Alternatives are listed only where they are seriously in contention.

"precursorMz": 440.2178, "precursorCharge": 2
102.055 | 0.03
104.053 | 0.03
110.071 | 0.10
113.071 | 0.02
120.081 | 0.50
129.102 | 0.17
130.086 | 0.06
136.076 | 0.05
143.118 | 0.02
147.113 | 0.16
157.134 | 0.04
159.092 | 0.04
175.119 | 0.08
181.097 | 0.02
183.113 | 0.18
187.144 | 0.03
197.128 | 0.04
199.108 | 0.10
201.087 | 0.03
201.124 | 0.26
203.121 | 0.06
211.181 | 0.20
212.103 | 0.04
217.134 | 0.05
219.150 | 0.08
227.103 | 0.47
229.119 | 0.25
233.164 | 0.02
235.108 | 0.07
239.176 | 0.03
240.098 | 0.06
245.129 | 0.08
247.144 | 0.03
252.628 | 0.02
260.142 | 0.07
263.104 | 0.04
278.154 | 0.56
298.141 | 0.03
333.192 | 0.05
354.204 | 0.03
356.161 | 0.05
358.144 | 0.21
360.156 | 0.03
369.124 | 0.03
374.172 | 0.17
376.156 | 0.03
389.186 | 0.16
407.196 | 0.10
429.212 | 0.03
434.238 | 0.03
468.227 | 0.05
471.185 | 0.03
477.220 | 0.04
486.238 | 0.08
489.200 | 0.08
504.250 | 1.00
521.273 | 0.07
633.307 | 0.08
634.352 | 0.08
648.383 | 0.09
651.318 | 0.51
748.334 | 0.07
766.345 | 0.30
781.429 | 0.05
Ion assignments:
ion	m/z
y1 +K	147.113
y2 +M	278.154
y3 +E	407.196
y4 +P	504.250
y4++	252.628
y5 +F	651.318
y6 +D	766.345
b2 +LD	229.119
y1-H2O	129.102
y1-NH3	130.086
y2-H2O	260.142
y3-H2O	389.186
y4-H2O	486.238
y5-H2O	633.307
y6-H2O	748.334
a2	201.124
internal PE-CO	199.108
internal FP-CO	217.134
internal PE	227.103
internal DF-CO	235.108
internal FP	245.129
internal DF	263.104
internal FPE-H2O	356.161
internal PEM	358.144
internal DFP	360.156
internal FPE	374.172
internal DFPE	489.200
E immonium	102.055
M immonium	104.053
F immonium	120.081
Plausible peptides:
1. LDFPEMK - high
Mods: none | Formula: C40H62N8O12S | Calculated monoisotopic mass: 878.4208 Da | Explained intensity: 76% | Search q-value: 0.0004 | Source protein: lactoylglutathione lyase (g.30425, A0A1B6FGH2) | Position in protein: 57-63 | Observed mass: 878.421 Da | Order not shown by the fragments: none

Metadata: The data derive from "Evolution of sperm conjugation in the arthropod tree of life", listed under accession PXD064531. Sample details: organism: Cuerna striata; material: spermatostyles (pooled from several males); extract: SDS-PAGE gel slice, in-gel tryptic digest; fraction: gel slice 3. The digest was prepared with trypsin. The measurements were made on Orbitrap Fusion Lumos.